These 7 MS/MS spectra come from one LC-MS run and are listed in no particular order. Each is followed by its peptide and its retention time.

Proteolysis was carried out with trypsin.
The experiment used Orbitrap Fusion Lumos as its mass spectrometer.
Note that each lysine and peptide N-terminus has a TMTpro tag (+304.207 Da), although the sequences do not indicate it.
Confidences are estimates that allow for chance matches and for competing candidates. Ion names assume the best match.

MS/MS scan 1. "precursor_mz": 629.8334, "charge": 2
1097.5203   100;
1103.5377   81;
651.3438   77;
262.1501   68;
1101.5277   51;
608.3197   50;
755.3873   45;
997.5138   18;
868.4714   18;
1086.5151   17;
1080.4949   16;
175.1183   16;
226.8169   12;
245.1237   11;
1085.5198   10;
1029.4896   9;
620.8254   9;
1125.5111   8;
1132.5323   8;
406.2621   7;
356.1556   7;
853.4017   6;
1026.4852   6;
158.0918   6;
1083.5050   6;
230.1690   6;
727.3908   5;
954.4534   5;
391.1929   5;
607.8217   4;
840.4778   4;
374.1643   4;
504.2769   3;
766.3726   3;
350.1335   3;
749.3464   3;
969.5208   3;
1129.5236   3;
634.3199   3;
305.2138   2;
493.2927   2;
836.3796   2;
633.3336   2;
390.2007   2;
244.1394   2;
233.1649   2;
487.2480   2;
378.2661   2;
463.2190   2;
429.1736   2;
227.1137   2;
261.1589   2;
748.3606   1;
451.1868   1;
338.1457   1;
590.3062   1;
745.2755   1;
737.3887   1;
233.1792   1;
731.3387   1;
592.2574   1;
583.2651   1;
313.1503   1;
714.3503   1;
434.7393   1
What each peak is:
175.1183: y1 +R
262.1501: y2 +S
391.1929: y3 +E
504.2769: y4 +I
651.3438: y5 +F
766.3726: y6 +D
853.4017: y7 +S
406.2621: b1 +T
493.2927: b2 +S
608.3197: b3 +D
755.3873: b4 +F
868.4714: b5 +I
997.5138: b6 +E
158.0918: y1-NH3
244.1394: y2-H2O
245.1237: y2-NH3
374.1643: y3-NH3
487.2480: y4-NH3
633.3336: y5-H2O
634.3199: y5-NH3
748.3606: y6-H2O
749.3464: y6-NH3
836.3796: y7-NH3
590.3062: b3-H2O
378.2661: a1
727.3908: a4
840.4778: a5
969.5208: a6
620.8254: prec-H2O++
233.1649: FI-CO internal
261.1589: FI internal
350.1335: SDF internal
390.2007: FIE internal
463.2190: SDFI internal
305.2138: tag ion
Peptide call: TSDFIESR (confidence 99%)
RT: 48.9 min

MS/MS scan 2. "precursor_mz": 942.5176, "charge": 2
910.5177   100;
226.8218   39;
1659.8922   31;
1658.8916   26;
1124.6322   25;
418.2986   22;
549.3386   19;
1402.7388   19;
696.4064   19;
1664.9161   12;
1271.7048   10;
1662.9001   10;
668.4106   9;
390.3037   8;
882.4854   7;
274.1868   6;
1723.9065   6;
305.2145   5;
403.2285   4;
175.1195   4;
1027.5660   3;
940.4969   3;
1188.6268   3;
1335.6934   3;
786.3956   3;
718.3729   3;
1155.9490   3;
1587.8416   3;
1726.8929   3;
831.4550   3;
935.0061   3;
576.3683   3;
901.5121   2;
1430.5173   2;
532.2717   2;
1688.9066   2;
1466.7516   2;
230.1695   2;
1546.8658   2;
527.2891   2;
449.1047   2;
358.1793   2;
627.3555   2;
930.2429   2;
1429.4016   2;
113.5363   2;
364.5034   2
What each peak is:
175.1195: y1 +R
274.1868: y2 +V
403.2285: y3 +E
532.2717: y4 +E
718.3729: y6 +SV
831.4550: y7 +I
1188.6268: y10 +PM(ox)I
1335.6934: y11 +F
418.2986: b1 +I
549.3386: b2 +M
696.4064: b3 +F
940.4969: b5 +PM(ox)
1124.6322: y10-CH4SO
1271.7048: y11-CH4SO
1402.7388: y12-CH4SO
390.3037: a1
668.4106: a3
910.5177: prec-CH4SO++
358.1793: PM(ox)I internal
305.2145: tag ion
Peptide call: IMFPM(ox)IISVEEVR (confidence 99%)
RT: 89.0 min

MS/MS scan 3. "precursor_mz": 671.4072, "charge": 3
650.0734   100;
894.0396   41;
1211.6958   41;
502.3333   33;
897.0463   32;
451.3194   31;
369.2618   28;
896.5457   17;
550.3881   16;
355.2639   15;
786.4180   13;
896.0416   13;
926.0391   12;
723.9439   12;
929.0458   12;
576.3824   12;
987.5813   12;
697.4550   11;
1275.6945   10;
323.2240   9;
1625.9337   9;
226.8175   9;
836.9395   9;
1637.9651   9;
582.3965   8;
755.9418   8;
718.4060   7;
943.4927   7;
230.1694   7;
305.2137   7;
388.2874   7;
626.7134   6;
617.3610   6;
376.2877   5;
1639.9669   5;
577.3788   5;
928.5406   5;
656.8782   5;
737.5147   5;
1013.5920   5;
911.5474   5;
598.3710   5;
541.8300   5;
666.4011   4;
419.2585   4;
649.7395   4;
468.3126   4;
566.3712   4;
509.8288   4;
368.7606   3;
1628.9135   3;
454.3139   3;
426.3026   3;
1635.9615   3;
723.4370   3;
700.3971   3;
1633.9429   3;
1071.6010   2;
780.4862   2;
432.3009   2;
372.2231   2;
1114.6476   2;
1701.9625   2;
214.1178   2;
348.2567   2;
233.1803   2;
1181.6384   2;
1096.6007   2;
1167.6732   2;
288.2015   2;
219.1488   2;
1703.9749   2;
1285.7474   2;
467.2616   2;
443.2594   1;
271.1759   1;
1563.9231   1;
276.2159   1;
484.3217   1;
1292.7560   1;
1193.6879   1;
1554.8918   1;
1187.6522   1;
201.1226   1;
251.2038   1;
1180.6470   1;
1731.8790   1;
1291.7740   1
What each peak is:
288.2015: y2 +LR
502.3333: y4 +LT
617.3610: y5 +D
718.4060: y6 +T
1275.6945: y11
737.5147: b1 +K
369.2618: b1++
468.3126: b3++ +PT
541.8300: b4++ +M(ox)
598.3710: b5++ +L
755.9418: b8++ +VTD
271.1759: y2-NH3
372.2231: y3-NH3
484.3217: y4-H2O
700.3971: y6-H2O
1013.5920: y9-CH4SO
1114.6476: y10-CH4SO
1211.6958: y11-CH4SO
650.0734: prec-CH4SO+++
305.2137: tag ion
Peptide call: KPTM(ox)LVTDLTLR (confidence 99%)
RT: 73.7 min

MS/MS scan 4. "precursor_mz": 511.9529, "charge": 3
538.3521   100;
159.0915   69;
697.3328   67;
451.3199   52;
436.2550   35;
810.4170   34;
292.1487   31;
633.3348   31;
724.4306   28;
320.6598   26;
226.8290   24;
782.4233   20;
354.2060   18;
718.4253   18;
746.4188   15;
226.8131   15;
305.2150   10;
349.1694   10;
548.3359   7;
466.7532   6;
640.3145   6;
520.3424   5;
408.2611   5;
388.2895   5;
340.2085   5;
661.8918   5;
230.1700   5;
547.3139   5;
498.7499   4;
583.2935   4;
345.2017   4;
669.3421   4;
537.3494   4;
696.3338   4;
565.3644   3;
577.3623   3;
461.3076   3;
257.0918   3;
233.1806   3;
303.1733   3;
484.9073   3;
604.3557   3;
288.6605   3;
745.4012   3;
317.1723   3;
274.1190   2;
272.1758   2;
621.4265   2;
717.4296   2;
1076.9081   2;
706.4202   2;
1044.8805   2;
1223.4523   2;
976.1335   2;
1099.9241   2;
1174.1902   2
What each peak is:
451.3199: y1 +K
538.3521: y2 +S
724.4306: y3 +W
436.2550: b1 +M
583.2935: b2 +M(ox)
640.3145: b3 +G
697.3328: b4 +G
810.4170: b5 +L
520.3424: y2-H2O
706.4202: y3-H2O
354.2060: y3-NH3++
633.3348: b4-CH4SO
746.4188: b5-CH4SO
408.2611: a1
669.3421: a4
782.4233: a5
274.1190: WS internal
159.0915: immonium W
305.2150: tag ion
Peptide call: MM(ox)GGLWSK (confidence 98%)
RT: 67.4 min

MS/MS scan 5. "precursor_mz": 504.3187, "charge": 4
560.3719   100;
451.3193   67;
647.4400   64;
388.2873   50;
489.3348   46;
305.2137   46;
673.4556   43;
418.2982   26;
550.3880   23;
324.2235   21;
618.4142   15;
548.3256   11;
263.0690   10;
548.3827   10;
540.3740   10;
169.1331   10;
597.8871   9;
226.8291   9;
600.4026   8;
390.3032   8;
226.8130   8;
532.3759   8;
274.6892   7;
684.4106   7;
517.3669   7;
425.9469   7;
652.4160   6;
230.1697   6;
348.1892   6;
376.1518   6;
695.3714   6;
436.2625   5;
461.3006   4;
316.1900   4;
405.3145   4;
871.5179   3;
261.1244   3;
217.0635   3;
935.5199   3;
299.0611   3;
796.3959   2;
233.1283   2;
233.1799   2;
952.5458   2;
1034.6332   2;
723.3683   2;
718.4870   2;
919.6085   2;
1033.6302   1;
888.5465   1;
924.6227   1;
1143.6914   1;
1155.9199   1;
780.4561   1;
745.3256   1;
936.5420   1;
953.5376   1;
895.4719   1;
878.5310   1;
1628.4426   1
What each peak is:
451.3193: y1 +K
550.3880: y2 +V
647.4400: y3 +P
324.2235: y3++
540.3740: y4++ +K
597.8871: y5++ +D
418.2982: b1 +I
489.3348: b2 +A
560.3719: b3 +A
673.4556: b4 +L
935.5199: b6 +M(ox)D
684.4106: b7++ +K
871.5179: b6-CH4SO
390.3032: a1
532.3759: a3
261.1244: LM(ox) internal
263.0690: M(ox)D internal
376.1518: LM(ox)D internal
695.3714: M(ox)DK internal
305.2137: tag ion
Peptide call: IAALM(ox)DKPVK (confidence 99%)
RT: 63.7 min

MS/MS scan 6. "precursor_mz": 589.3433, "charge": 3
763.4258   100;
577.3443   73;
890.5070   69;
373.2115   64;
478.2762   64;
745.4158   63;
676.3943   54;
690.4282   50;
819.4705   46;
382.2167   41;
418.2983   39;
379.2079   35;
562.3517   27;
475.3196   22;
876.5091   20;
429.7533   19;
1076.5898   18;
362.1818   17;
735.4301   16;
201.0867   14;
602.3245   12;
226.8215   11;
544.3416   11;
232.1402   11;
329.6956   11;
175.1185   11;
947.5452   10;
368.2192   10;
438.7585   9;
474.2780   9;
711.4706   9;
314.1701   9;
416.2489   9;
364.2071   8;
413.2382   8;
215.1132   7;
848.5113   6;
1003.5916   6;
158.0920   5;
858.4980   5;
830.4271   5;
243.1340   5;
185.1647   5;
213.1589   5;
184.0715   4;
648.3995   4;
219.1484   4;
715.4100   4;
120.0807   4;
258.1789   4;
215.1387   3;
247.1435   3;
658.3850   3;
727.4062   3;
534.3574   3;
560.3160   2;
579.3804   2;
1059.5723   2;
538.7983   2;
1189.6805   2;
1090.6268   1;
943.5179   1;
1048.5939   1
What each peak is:
175.1185: y1 +R
232.1402: y2 +G
379.2079: y3 +F
478.2762: y4 +V
577.3443: y5 +V
690.4282: y6 +L
819.4705: y7 +E
890.5070: y8 +A
1003.5916: y9 +L
1090.6268: y10 +S
418.2983: b1 +L
475.3196: b2 +G
562.3517: b3 +S
676.3943: b4 +N
763.4258: b5 +S
876.5091: b6 +L
947.5452: b7 +A
1076.5898: b8 +E
1189.6805: b9 +L
158.0920: y1-NH3
215.1132: y2-NH3
362.1818: y3-NH3
560.3160: y5-NH3
544.3416: b3-H2O
658.3850: b4-H2O
745.4158: b5-H2O
858.4980: b6-H2O
534.3574: a3
648.3995: a4
735.4301: a5
848.5113: a6
1048.5939: a8
185.1647: LV-CO internal
201.0867: AE internal
213.1589: LV internal
215.1387: EL-CO internal
219.1484: VF-CO internal
243.1340: EL internal
247.1435: VF internal
314.1701: LAE internal
413.2382: AELV internal
120.0807: immonium F
Peptide call: LGSNSLAELVVFGR (confidence 99%)
Probably mixed in: IPPVLIDLPSVSGR, 3+, precursor 589.70. Ions: y6 602.3245, b4 711.4706, y7 715.4100, y9 943.5179
RT: 88.5 min

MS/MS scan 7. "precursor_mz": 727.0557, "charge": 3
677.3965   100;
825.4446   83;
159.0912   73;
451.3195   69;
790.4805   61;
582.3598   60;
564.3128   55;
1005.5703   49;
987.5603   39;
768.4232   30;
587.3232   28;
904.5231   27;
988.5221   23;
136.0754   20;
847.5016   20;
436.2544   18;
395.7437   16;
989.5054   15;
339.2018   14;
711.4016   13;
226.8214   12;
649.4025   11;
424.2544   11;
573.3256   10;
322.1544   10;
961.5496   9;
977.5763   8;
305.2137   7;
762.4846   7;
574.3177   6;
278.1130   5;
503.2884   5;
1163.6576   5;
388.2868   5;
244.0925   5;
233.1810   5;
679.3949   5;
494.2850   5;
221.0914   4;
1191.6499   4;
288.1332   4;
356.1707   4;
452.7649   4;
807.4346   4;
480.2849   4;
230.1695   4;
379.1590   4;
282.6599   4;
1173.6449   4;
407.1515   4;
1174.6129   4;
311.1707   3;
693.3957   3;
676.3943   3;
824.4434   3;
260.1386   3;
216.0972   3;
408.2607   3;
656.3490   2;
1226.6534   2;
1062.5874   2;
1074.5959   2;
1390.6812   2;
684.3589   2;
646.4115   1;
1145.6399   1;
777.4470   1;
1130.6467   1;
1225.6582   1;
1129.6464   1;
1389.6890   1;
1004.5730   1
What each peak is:
451.3195: y1 +K
582.3598: y2 +M
711.4016: y3 +E
768.4232: y4 +G
825.4446: y5 +G
1389.6890: y10
436.2544: b1 +M
564.3128: b2 +Q
677.3965: b3 +L
790.4805: b4 +I
847.5016: b5 +G
904.5231: b6 +G
1005.5703: b7 +T
1191.6499: b8 +W
693.3957: y3-H2O
807.4346: y5-H2O
987.5603: b7-H2O
1173.6449: b8-H2O
1174.6129: b8-NH3
408.2607: a1
649.4025: a3
762.4846: a4
977.5763: a7
1163.6576: a8
216.0972: GGT internal
221.0914: YG internal
244.0925: GGE internal
260.1386: TW-CO internal
278.1130: YGG internal
288.1332: TW internal
136.0754: immonium Y
159.0912: immonium W
305.2137: tag ion
1390.6812: y10 isotope
Peptide call: MQLIGGTWYGGEMK (confidence 99%)
RT: 83.4 min